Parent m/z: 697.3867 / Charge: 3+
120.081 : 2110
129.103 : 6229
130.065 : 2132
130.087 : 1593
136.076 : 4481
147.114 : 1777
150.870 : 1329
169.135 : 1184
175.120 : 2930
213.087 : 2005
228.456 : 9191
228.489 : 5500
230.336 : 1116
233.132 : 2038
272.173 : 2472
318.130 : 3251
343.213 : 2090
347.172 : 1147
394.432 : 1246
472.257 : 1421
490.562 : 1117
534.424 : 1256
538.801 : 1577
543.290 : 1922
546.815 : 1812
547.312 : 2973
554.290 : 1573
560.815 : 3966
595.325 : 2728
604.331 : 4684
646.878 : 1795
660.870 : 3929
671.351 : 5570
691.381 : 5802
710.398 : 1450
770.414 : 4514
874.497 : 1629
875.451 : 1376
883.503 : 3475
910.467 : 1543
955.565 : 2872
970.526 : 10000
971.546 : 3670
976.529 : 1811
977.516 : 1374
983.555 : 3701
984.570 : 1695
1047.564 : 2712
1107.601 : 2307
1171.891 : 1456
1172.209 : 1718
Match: KDRLALSQAHSLVQAEAPR
Confidence: 99%
Mods: none
Molecular formula: C89H152N30O28
Calculated mass: 2089.1392 Da
Intensity explained: 47%
Backbone bonds with an ion: 10 of 18
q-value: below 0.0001
Protein: Mitochondrial import inner membrane translocase subunit Tim29 (TIMM29, Q9BSF4)
Residues: 242-260
Residues whose order the peaks leave open: K1-A9
Marked peaks: 175.120 y1; 272.173 y2; 343.213 y3; 472.257 y4; 543.290 y5; 554.290 y10^2; 560.815 b10^2; 595.325 b11-H2O^2; 604.331 b11^2; 660.870 b12^2; 671.351 y6; 691.381 parent-H2O^3; 710.398 b13^2; 770.414 y7; 883.503 y8; 955.565 a9; 970.526 y9; 983.555 b9; 1107.601 y10

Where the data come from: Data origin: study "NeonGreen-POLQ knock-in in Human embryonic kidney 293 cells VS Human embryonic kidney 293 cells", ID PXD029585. Species: Homo sapiens. Nuclear extracts (5 mg) immunoprecipitated with mNeonGreen-Trap magnetic agarose beads, on-bead trypsin/LysC digestion, C18 StageTip desalting; label-free nanoLC-MS/MS on Orbitrap Exploris 480. The digestion used trypsin. Instrument = Orbitrap Exploris 480; fragmentation = HCD.